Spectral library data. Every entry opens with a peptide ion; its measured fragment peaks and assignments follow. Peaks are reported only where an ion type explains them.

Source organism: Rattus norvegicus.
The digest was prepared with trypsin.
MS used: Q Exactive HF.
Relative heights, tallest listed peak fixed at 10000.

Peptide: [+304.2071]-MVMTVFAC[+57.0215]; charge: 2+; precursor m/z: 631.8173
x 120.0807 ab 6997 annotation imm F; x 179.0484 ab 10000 annotation y1; x 191.1178 ab 610 annotation FA-28 internal; x 219.1128 ab 348 annotation FA internal;
x 232.0751 ab 126 annotation y2-18; x 247.1440 ab 200 annotation VF internal; x 250.0856 ab 4221 annotation y2; x 305.2144 ab 638 annotation whole tag;
x 397.1539 ab 409 annotation y3; x 408.2598 ab 444 annotation a1; x 436.2548 ab 2744 annotation b1; x 507.3283 ab 378 annotation a2;
x 535.3232 ab 3958 annotation b2; x 638.3686 ab 268 annotation a3; x 666.3637 ab 4287 annotation b3; x 739.4163 ab 705 annotation a4;
x 749.4006 ab 8057 annotation b4-18; x 767.4111 ab 8857 annotation b4; x 838.4847 ab 1075 annotation a5; x 848.4688 ab 2512 annotation b5-18;
x 866.4792 ab 4385 annotation b5; x 985.5535 ab 435 annotation a6; x 1013.5486 ab 966 annotation b6
Confidence: 0.99

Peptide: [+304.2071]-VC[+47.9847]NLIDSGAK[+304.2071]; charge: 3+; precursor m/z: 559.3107
x 145.0608 ab 664 annotation SG internal; x 175.0714 ab 431 annotation DS-28 internal; x 185.0557 ab 547 annotation DS-18 internal; x 201.1232 ab 319 annotation ID-28 internal;
x 203.0664 ab 299 annotation DS internal; x 229.1183 ab 695 annotation ID internal; x 305.2145 ab 2113 annotation whole tag; x 376.2879 ab 1110 annotation a1;
x 404.2828 ab 10000 annotation b1; x 451.3200 ab 6973 annotation y1; x 522.3571 ab 2688 annotation y2; x 555.2769 ab 2124 annotation b2;
x 579.3787 ab 3235 annotation y3; x 641.3248 ab 1737 annotation a3; x 666.4105 ab 2260 annotation y4; x 669.3200 ab 6582 annotation b3;
x 763.4271 ab 672 annotation y5-18; x 781.4382 ab 3267 annotation y5; x 782.4009 ab 3735 annotation b4
Confidence: 0.90

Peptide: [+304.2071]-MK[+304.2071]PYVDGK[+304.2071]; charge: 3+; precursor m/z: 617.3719
x 305.2143 ab 2553 annotation whole tag; x 408.2595 ab 469 annotation a1; x 436.2548 ab 2447 annotation b1; x 451.3198 ab 1436 annotation y1;
x 508.3413 ab 4884 annotation y2; x 623.3680 ab 2685 annotation y3; x 707.9313 ab 1069 annotation y7^2+; x 722.4373 ab 1751 annotation y4;
x 840.5625 ab 1334 annotation a2; x 868.5565 ab 3454 annotation b2; x 885.4993 ab 708 annotation y5; x 982.5529 ab 7458 annotation y6;
x 1100.6780 ab 917 annotation a4; x 1128.6721 ab 1562 annotation b4; x 1199.7476 ab 572 annotation a5; x 1227.7422 ab 1513 annotation b5;
x 1342.7679 ab 3442 annotation b6; x 1850.1016 ab 10000 annotation precursor
Confidence: 0.99